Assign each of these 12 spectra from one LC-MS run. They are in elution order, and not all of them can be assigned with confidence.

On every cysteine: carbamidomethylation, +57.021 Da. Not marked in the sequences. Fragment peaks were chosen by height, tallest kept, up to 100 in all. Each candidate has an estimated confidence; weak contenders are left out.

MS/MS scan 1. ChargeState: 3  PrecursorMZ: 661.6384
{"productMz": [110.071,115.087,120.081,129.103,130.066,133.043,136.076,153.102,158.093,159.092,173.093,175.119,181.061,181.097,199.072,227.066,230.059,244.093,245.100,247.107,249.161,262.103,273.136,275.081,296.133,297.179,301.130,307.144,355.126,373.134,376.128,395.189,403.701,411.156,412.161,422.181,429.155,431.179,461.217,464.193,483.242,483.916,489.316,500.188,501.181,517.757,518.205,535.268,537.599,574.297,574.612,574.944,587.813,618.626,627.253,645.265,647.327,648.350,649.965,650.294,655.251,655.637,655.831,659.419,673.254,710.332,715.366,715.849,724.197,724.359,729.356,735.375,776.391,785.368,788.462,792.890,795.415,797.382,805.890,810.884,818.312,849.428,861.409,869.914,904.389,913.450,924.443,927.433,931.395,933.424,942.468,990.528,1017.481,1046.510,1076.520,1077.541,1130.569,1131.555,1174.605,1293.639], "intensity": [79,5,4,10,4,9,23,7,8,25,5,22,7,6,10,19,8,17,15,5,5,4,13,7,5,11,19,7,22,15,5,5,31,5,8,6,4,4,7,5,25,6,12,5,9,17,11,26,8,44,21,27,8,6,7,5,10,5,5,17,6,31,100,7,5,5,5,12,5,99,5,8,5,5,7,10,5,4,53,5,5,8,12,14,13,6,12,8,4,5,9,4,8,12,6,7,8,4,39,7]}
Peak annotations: y1 +R at 175.119; y3 +SC at 422.181; y4 +L at 535.268; y5 +N(deam) at 650.294; y6^2+ +R at 403.701; y7^2+ +D at 461.217; y8^2+ +L at 517.757; y9^2+ +L at 574.297; y10^2+ +Y at 655.831; y11^2+ +H at 724.359; y12^2+ +Y at 805.890; y12^3+ at 537.599; y13^2+ +Q at 869.914; y14^2+ +D at 927.433; y14^3+ at 618.626; b3 +EDQ at 373.134; b5 +YH at 673.254; y1-17 at 158.093; y6-17^2+ at 395.189; y7-17 at 904.389; y8-17 at 1017.481; y9-17 at 1130.569; y10-17 at 1293.639; y11-17^2+ at 715.849; y12-17^2+ at 797.382; y13-17^2+ at 861.409; b2-18 at 227.066; b3-18 at 355.126; b5-18 at 655.251; b6-18 at 818.312; b7-18 at 931.395; a5 at 645.265; precursor-18^3+ at 655.637; int. DQ at 244.093; int. YH-28 at 273.136; int. YH at 301.130; int. YHY at 464.193; immonium H at 110.071; immonium C(cam) at 133.043; immonium Y at 136.076
Peptide: EDQYHYLLDRN(deam)LSCR
Probability correct: 0.99
Alternative assignments: -

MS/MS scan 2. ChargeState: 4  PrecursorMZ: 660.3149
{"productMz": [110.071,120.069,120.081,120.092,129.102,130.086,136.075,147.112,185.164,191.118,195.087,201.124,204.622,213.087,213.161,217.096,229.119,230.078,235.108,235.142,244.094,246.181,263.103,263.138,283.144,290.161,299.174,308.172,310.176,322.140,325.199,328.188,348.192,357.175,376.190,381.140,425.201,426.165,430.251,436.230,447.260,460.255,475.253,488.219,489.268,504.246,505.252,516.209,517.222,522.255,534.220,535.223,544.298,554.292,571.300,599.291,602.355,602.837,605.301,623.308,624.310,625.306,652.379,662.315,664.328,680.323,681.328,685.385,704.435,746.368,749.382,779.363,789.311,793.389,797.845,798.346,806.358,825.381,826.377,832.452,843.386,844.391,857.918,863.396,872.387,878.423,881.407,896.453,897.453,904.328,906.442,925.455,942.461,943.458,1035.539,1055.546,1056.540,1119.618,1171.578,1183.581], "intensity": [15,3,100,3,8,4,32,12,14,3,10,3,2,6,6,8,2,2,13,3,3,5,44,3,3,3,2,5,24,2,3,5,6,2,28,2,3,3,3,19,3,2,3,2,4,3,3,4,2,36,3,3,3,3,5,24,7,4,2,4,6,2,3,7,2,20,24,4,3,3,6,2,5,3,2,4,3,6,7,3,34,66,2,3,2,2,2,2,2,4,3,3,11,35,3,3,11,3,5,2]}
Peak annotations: y1 +K at 147.112; y2 +V at 246.181; y4 +NE at 489.268; y5 +L at 602.355; y6 +M(ox) at 749.382; y7 +F at 896.453; y10 +SSL at 1183.581; b2 +HG at 195.087; b3 +I at 308.172; b4 +Q at 436.230; b5 +Y at 599.291; b6 +F at 746.368; b8^2+ +N(deam)N at 488.219; b20^3+ at 798.346; y1-18 at 129.102; y1-17 at 130.086; y6-64 at 685.385; y7-64 at 832.452; b3-18 at 290.161; b7-18 at 843.386; b14-18^2+ at 806.358; b15-17^2+ at 863.396; a5 at 571.300; int. SLF at 348.192; int. LNE at 357.175; int. YFN(deam) at 426.165; immonium H at 110.071; immonium F at 120.081; immonium Y at 136.075; y7 13C at 897.453
Peptide: HGIQYFN(deam)NNTQHSSLFM(ox)LNEVK
Probability correct: 0.45
Alternative assignments: HGIQYFNN(deam)NTQHSSLFM(ox)LNEVK, 0.35; HGIQYFNNN(deam)TQHSSLFM(ox)LNEVK, 0.05

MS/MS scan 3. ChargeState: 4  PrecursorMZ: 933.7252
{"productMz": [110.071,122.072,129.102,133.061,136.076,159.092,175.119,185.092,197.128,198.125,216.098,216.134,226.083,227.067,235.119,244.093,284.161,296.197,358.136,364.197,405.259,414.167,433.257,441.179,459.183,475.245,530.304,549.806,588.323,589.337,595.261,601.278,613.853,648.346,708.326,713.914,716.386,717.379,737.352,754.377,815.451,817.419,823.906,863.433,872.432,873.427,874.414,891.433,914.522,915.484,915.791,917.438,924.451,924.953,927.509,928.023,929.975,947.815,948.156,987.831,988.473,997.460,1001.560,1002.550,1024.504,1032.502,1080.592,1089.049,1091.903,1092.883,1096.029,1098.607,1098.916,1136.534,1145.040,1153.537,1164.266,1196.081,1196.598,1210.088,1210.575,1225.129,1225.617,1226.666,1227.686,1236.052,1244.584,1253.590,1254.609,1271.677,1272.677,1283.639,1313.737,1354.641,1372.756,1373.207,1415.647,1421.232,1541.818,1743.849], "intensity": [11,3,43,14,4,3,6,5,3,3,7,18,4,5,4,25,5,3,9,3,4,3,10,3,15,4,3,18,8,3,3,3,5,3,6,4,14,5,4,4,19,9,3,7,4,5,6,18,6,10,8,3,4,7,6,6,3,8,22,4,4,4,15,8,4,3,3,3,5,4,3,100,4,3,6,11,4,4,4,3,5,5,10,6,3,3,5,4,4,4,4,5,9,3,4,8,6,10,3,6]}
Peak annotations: y1 +R at 175.119; y3 +NW at 475.245; y4 +L at 588.323; y5 +Q at 716.386; y6 +V at 815.451; y7 +V at 914.522; y8 +S at 1001.560; y9 +P at 1098.607; y9^2+ at 549.806; y10^2+ +K at 613.853; y11 +S at 1313.737; y12^2+ +I at 713.914; y17^2+ at 927.509; y23^2+ at 1225.129; y26^3+ +PPT at 915.484; y27^2+ +P at 1421.232; y27^3+ at 947.815; y31^3+ at 1091.903; b2 +DQ at 244.093; b3 +N at 358.136; b4 +T at 459.183; b7 +PVV at 754.377; b8 +H at 891.433; b9 +P at 988.473; b12 +PPT at 1283.639; b22^2+ at 1096.029; b23^2+ +N(deam) at 1153.537; b24^2+ +I at 1210.088; b25^2+ +S at 1253.590; y9-18 at 1080.592; b2-18 at 226.083; b2-17 at 227.067; b4-18 at 441.179; b7-17 at 737.352; b8-18 at 873.427; b8-17 at 874.414; b23-17^2+ at 1145.040; b25-18^2+ at 1244.584; a2 at 216.098; a8 at 863.433; int. PS at 185.092; int. PV at 197.128; int. SK-18 at 198.125; int. SK at 216.134; int. HP at 235.119; int. PSV at 284.161; int. PVV at 296.197; int. PVVH at 433.257; immonium H at 110.071; immonium W at 159.092; y27^3+ 13C at 948.156
Peptide: DQNTPVVHPPPTPGSCGHGGVVN(deam)ISKPSVVQLNWR
Probability correct: 0.95
Alternative assignments: -

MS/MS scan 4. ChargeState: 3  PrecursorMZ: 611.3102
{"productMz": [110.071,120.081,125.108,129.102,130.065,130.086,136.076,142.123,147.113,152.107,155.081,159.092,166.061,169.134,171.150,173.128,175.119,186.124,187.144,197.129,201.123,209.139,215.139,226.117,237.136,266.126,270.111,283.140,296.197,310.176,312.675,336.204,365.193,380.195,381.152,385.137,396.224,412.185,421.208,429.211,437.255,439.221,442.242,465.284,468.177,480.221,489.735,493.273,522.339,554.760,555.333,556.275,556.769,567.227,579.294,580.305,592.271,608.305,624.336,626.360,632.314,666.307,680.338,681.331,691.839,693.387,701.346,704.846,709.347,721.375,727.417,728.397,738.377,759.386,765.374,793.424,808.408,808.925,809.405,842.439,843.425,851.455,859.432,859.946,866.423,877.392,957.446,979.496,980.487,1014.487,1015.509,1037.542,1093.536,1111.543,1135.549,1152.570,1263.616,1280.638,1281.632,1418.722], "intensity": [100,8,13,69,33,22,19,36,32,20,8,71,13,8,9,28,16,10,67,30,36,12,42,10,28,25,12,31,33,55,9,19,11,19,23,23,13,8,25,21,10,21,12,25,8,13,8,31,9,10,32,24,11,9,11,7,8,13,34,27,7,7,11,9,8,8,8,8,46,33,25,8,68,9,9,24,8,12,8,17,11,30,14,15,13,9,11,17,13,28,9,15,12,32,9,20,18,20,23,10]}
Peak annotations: y1 +R at 175.119; y4 +N(-nh3)GI at 442.242; y5 +L at 555.333; y6 +A at 626.360; y7 +T at 727.417; y8 +D at 842.439; y9 +D at 957.446; y10 +G at 1014.487; y11 +P at 1111.543; y11^2+ at 556.275; y13 +GI at 1281.632; b6 at 608.305; b7 +I at 721.375; y11-18 at 1093.536; y13-18 at 1263.616; y13-18^2+ at 632.314; a2 at 201.123
Peptide: VEPPQGIPGDDTALN(-nh3)GIR
Probability correct: 0.70
Alternative assignments: other, 0.30

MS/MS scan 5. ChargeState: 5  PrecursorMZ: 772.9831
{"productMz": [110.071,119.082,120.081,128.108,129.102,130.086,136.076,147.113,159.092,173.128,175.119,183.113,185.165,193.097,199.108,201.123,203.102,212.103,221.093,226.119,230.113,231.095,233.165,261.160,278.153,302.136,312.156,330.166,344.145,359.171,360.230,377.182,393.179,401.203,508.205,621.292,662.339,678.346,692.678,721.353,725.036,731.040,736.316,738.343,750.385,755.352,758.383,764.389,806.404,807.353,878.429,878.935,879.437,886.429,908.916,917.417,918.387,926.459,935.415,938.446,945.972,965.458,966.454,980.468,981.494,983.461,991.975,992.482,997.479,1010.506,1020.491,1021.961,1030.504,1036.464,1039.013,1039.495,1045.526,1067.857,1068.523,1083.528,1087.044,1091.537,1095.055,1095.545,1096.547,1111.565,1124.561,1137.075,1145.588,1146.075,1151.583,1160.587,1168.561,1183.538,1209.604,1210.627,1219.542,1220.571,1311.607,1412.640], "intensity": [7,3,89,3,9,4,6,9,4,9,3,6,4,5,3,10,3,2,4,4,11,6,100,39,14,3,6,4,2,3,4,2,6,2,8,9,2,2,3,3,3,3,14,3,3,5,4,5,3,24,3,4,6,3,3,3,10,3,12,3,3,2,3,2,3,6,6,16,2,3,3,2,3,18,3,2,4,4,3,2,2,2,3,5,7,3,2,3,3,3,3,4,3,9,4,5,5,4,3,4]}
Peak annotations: y1 +K at 147.113; y2 +M at 278.153; y3 +D at 393.179; y4 +D at 508.205; y5 +I at 621.292; y6 +D at 736.316; y7 +A at 807.353; y8 +Q at 935.415; y9 +T at 1036.464; y10 +F at 1183.538; y11 +Q at 1311.607; y12 +T at 1412.640; y26^3+ at 992.482; b2 +FI at 261.160; b3 +V at 360.230; b20^3+ at 750.385; y1-18 at 129.102; y1-17 at 130.086; y8-18 at 917.417; y8-17 at 918.387; a2 at 233.165; int. VT-28 at 173.128; int. VT-18 at 183.113; int. GY-28 at 193.097; int. VT at 201.123; int. TQ-18 at 212.103; int. GY at 221.093; int. PQ at 226.119; int. TQ at 230.113; int. TEA at 302.136; int. VTE-18 at 312.156; int. VTE at 330.166; int. N(deam)LD at 344.145; int. TQF-18 at 359.171; int. TQF at 377.182; int. VTEA at 401.203; immonium H at 110.071; immonium F at 120.081; immonium Y at 136.076
Peptide: FIVTEAPQHGYLLN(deam)LDKGNHSITQFTQADIDDMK
Probability correct: 0.30
Alternative assignments: FIVTEAPQHGYLLNLDKGN(deam)HSITQFTQADIDDMK, 0.30; FIVTEAPQHGYLLNLDKGNHSITQFTQADIDDMK with an M+1 precursor, 0.20; FIVTEAPQ(deam)HGYLLNLDKGNHSITQFTQADIDDMK, 0.10
Either deamidation, or the instrument picked a heavier isotope.

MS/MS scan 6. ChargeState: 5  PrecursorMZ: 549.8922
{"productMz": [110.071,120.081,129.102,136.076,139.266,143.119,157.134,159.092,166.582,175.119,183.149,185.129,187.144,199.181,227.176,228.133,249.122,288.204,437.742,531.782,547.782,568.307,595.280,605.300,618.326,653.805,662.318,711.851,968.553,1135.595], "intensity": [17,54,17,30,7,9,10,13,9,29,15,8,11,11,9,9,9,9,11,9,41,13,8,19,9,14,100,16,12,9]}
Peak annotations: y1 +R at 175.119; y7^2+ at 437.742; y9^2+ +GY at 547.782; y10^2+ +N(deam) at 605.300; y11^2+ +N at 662.318; y12^2+ +V at 711.851; b2 +LA at 185.129; b9 at 968.553; y11-17^2+ at 653.805; a2 at 157.134; int. VQ at 228.133; immonium H at 110.071; immonium Y at 136.076
Peptide: LAGYLHTLVQNLVNN(deam)GYVRDETVR
Probability correct: 0.90
Alternative assignments: -

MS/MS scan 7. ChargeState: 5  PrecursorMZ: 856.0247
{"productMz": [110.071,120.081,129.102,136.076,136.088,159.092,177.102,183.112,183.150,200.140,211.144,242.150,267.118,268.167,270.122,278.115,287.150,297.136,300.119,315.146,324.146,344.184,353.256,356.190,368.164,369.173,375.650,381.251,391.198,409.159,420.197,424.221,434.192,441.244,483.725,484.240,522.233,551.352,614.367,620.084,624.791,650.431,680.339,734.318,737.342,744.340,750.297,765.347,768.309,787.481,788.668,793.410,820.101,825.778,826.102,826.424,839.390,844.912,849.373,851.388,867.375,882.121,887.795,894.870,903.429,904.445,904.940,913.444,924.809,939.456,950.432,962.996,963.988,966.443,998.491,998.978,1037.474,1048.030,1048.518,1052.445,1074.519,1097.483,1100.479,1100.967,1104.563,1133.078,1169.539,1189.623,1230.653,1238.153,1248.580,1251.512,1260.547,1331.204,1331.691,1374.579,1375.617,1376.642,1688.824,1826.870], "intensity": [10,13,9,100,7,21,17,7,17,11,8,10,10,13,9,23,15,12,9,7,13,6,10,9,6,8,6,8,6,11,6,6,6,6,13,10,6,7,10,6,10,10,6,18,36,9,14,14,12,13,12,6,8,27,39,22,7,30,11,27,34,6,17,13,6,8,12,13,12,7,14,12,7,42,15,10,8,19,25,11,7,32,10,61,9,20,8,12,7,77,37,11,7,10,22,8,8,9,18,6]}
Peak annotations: y6 at 737.342; y6^2+ at 369.173; y7 +N at 851.388; y9 +SV at 1037.474; y11 +PN at 1248.580; y11^2+ at 624.791; y12 +Q at 1376.642; y15 +PSK at 1688.824; y15^2+ at 844.912; y16^2+ +H at 913.444; y18^2+ +AV at 998.491; y19^2+ +V at 1048.030; y20^2+ +I at 1104.563; y21^2+ +G at 1133.078; y22^2+ +L at 1189.623; y22^3+ at 793.410; y23^2+ +P at 1238.153; y23^3+ at 825.778; y24^2+ +W at 1331.204; y24^3+ at 887.795; b2 +WH at 324.146; b7 at 768.309; b8 +V at 867.375; b8^2+ at 434.192; b9 +V at 966.443; b9^2+ at 483.725; b10 +M at 1097.483; b11 +Y at 1260.547; b12 +N at 1374.579; b13^2+ +I at 744.340; b25^3+ at 924.809; y16-18^2+ at 904.445; y16-17^2+ at 904.940; b7-18 at 750.297; b7-18^2+ at 375.650; b8-18 at 849.373; int. PL-28 at 183.150; int. PL at 211.144; int. IQ at 242.150; int. PLG at 268.167; int. YN at 278.115; int. QW-28 at 287.150; int. QW at 315.146; int. NIQ at 356.190; int. PLGI at 381.251; int. YNI at 391.198; int. PSKQ at 441.244; int. PLGIVA at 551.352; immonium H at 110.071; immonium F at 120.081; immonium Y at 136.076; immonium W at 159.092
Peptide: WHGGN(deam)QSVVMYNIQWPLGIVAVHPSKQPNSVNPCAFSR
Probability correct: 0.75
Alternative assignments: WHGGNQ(deam)SVVMYNIQWPLGIVAVHPSKQPNSVNPCAFSR, 0.20
Localization is not certain.

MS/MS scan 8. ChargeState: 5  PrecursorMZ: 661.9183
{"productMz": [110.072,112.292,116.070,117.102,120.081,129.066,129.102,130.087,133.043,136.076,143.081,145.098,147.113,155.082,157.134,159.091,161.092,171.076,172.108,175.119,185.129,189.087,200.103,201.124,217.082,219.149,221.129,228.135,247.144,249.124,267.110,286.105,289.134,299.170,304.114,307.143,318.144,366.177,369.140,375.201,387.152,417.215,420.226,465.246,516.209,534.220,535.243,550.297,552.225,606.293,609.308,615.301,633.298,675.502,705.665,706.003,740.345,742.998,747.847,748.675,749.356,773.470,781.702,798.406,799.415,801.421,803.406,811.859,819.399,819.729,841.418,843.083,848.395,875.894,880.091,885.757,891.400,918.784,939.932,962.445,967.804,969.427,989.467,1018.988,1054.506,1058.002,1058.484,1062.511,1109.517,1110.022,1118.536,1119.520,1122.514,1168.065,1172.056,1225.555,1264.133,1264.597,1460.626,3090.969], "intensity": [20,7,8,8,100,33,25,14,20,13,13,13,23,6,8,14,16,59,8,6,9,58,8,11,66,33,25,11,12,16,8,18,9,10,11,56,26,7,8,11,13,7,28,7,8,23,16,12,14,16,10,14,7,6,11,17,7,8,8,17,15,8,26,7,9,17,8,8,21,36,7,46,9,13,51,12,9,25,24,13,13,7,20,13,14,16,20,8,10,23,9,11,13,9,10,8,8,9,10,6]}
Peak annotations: y1 +K at 147.113; y2 +C at 307.143; y3 +I at 420.226; y5 +AD at 606.293; y8 +PGM at 891.400; y11^2+ +RLG at 609.308; y15^2+ at 875.894; y16^2+ +K at 939.932; y17^2+ +V at 989.467; y18^2+ +H at 1058.002; y18^3+ at 705.665; y19^2+ +E at 1122.514; y19^3+ at 748.675; y20^2+ +V at 1172.056; y20^3+ at 781.702; y21^3+ +L at 819.399; y22^2+ +A at 1264.133; y22^3+ at 843.083; y23^3+ +Q at 885.757; y24^3+ +V at 918.784; y25^3+ +F at 967.804; b2 +TN(deam) at 217.082; b3 +S at 304.114; b5 +TF at 552.225; y1-18 at 129.102; y1-17 at 130.087; y2-18 at 289.134; b3-18 at 286.105; b4-18 at 387.152; b5-18 at 534.220; b6-18 at 633.298; a2 at 189.087; int. GP at 155.082; int. AL-28 at 157.134; int. QA-28 at 172.108; int. AL at 185.129; int. QA at 200.103; int. FV-28 at 219.149; int. TF-28 at 221.129; int. VQ at 228.135; int. FV at 247.144; int. TF at 249.124; int. EH at 267.110; int. VQA at 299.170; int. VEH at 366.177; int. FVQ at 375.201; int. VEHV at 465.246; immonium H at 110.072; immonium F at 120.081; immonium C(cam) at 133.043; y18^3+ 13C at 706.003; y21^3+ 13C at 819.729
Peptide: TN(deam)STFVQALVEHVKEECDRLGPGMADICK
Probability correct: 0.95
Alternative assignments: -

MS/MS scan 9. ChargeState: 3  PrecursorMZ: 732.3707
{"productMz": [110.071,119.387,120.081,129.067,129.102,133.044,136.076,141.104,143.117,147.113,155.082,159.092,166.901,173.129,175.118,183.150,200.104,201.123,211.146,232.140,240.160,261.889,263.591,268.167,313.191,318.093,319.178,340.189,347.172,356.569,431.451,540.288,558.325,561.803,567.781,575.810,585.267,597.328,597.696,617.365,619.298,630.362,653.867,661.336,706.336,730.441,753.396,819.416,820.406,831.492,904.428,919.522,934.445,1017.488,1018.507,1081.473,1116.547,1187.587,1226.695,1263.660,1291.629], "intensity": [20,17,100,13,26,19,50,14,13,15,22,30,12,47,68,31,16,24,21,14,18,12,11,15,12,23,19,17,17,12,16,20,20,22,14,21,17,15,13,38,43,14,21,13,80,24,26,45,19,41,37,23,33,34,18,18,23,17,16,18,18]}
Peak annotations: y1 +R at 175.118; y5 at 619.298; y6 +S at 706.336; y7 +L at 819.416; y8 +N(deam) at 934.445; y9 +M(ox) at 1081.473; b2 +AG at 129.067; b3 +A at 200.104; b4 +F at 347.172; b7 +LGL at 630.362; y10-64 at 1116.547; y11-64 at 1187.587; a4 at 319.178; immonium F at 120.081; immonium C(cam) at 133.044
Peptide: AGAFLGLTNVAVM(ox)N(deam)LSGNCLR
Probability correct: 0.85
Alternative assignments: other, 0.15

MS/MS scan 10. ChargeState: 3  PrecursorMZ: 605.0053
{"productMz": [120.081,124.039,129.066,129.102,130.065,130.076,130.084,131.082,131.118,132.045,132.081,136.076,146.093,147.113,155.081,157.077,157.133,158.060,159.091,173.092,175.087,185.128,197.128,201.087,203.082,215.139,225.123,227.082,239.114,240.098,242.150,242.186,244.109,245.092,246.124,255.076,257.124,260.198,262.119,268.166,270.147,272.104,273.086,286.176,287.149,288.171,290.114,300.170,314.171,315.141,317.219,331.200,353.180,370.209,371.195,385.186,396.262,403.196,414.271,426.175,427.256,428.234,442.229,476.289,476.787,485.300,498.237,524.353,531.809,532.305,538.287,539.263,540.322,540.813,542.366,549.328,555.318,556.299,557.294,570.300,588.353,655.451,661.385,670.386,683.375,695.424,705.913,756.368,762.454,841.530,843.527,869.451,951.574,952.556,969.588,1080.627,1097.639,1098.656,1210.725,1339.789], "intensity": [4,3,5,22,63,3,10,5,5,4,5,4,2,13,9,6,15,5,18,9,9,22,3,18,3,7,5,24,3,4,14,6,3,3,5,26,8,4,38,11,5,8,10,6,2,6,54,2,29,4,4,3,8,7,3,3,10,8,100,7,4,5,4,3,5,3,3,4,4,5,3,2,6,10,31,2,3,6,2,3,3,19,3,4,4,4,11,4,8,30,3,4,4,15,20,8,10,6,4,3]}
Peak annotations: y1 +K at 147.113; y2 +L at 260.198; y3 +G at 317.219; y4 +P at 414.271; y5 +K at 542.366; y6 +L at 655.451; y7 +W at 841.530; y8 +Q at 969.588; y8^2+ at 485.300; y9 +Q at 1097.639; y9^2+ at 549.328; y10 +L at 1210.725; y11 +E at 1339.789; y11^2+ at 670.386; y12^2+ +A at 705.913; y13^2+ +L at 762.454; b2 +SW(ox) at 290.114; b3 +L at 403.196; y1-18 at 129.102; y1-17 at 130.084; y2-18 at 242.186; y4-18 at 396.262; y8-17 at 952.556; y8-17^2+ at 476.787; y9-17 at 1080.627; y9-17^2+ at 540.813; y11-18^2+ at 661.385; b2-18 at 272.104; b3-18 at 385.186; a2 at 262.119; int. PG at 155.081; int. LA-28 at 157.133; int. AE-28 at 173.092; int. LA at 185.128; int. AE at 201.087; int. LQ at 242.150; int. QQ at 257.124; int. PGL at 268.166; int. WL at 300.170; int. LAE at 314.171; int. ELQ-18 at 353.180; int. LQQ at 370.209; int. ELQ at 371.195; int. LAEL at 427.256; int. AELQ at 442.229; immonium W at 159.091
Peptide: SW(ox)LAELQQWLKPGLK
Probability correct: 0.75
Alternative assignments: other, 0.25

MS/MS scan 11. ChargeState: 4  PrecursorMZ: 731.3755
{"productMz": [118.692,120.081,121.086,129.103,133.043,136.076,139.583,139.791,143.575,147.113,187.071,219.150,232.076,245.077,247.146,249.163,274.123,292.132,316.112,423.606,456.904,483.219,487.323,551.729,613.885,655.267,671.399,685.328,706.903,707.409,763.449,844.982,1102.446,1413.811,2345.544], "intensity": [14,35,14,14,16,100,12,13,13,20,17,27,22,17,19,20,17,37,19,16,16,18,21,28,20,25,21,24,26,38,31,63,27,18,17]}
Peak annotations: y1 +K at 147.113; y4 +LNI at 487.323; y10^2+ at 613.885; y11^2+ +D at 671.399; y12^2+ +A at 706.903; y13^2+ +L at 763.449; y14^2+ +Y at 844.982; b2 +N(deam)E at 245.077; b6 at 655.267; y1-18 at 129.103; b10-18 at 1102.446; b10-18^2+ at 551.729; int. AD at 187.071; int. ADE at 316.112; immonium Y at 136.076; y12^2+ 13C at 707.409
Peptide: N(deam)ETHATYSNTLYLADEIIIRDLNIK with an M+1 precursor
Probability correct: 0.65
Alternative assignments: N(deam)ETHATYSN(deam)TLYLADEIIIRDLNIK, 0.20
Either deamidation, or the instrument picked a heavier isotope.

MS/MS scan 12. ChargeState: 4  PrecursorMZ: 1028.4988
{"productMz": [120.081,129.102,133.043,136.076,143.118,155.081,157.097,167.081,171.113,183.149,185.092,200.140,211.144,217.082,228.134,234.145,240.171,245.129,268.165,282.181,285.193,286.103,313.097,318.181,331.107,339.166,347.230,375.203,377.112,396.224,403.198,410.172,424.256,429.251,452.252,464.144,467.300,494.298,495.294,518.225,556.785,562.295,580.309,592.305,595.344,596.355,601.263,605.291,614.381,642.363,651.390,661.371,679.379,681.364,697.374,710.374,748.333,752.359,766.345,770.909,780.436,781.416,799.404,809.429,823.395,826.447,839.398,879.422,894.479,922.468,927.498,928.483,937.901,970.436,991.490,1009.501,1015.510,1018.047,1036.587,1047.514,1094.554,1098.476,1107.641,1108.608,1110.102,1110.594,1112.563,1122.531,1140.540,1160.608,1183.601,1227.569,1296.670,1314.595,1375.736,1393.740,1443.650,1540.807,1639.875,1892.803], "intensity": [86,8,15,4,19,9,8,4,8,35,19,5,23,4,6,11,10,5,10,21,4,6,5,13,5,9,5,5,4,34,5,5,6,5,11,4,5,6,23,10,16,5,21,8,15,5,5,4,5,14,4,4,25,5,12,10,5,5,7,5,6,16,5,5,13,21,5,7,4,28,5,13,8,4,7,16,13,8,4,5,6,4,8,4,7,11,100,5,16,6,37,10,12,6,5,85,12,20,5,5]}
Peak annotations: y2 +SK at 234.145; y3 +L at 347.230; y4 +F at 494.298; y5 +T at 595.344; y6 +D at 710.374; y7 +A at 781.416; y8 +F at 928.483; y9 +S at 1015.510; y10 +P at 1112.563; y10^2+ at 556.785; y11 +A at 1183.601; y11^2+ at 592.305; y12 +I at 1296.670; y13 +P at 1393.740; y13^2+ at 697.374; y14 +F at 1540.807; y14^2+ at 770.909; y15 +V at 1639.875; y19^2+ at 1018.047; y21^2+ +PS at 1110.102; y22^2+ +T at 1160.608; b2 +GI at 171.113; b3 +F at 318.181; b7 at 823.395; b8 +V at 922.468; b9 +S at 1009.501; b10 +M at 1140.540; b11 +S at 1227.569; b12 +S at 1314.595; b13 +E at 1443.650; b17 at 1892.803; y1-18 at 129.102; y10-18 at 1094.554; y13-18 at 1375.736; b7-18^2+ at 403.198; b9-18 at 991.490; b10-18 at 1122.531; b11-18^2+ at 605.291; b17-18^2+ at 937.901; a2 at 143.118; a8 at 894.479; int. PG at 155.081; int. PS-28 at 157.097; int. PS-18 at 167.081; int. PI-28 at 183.149; int. PS at 185.092; int. QV-28 at 200.140; int. PI at 211.144; int. SE at 217.082; int. QV at 228.134; int. FP at 245.129; int. PGI at 268.165; int. PIA at 282.181; int. PSPG at 339.166; int. QVF at 375.203; int. SEC at 377.112; int. PGIQ at 396.224; int. FFD at 410.172; int. FPIA at 429.251; int. PSPGI at 452.252; int. SSEC at 464.144; int. PGIQV at 495.294; int. PSFAD at 518.225; int. PSPGIQ at 580.309; int. PGIQVF at 642.363; immonium F at 120.081; immonium C(cam) at 133.043; y21^2+ 13C at 1110.594
Peptide: GIFFDKN(deam)VSMSSECSTTPSPGIQVFPIAPSFADTFLSK
Probability correct: 0.95
Alternative assignments: -

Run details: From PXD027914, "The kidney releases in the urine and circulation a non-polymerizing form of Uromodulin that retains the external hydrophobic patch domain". Sampled organism(s): Homo sapiens. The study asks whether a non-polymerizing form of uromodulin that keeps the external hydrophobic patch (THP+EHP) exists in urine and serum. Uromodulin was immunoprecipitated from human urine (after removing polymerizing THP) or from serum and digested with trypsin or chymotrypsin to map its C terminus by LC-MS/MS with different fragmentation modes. Digestion was done with trypsin. Fragmentation was done with HCD.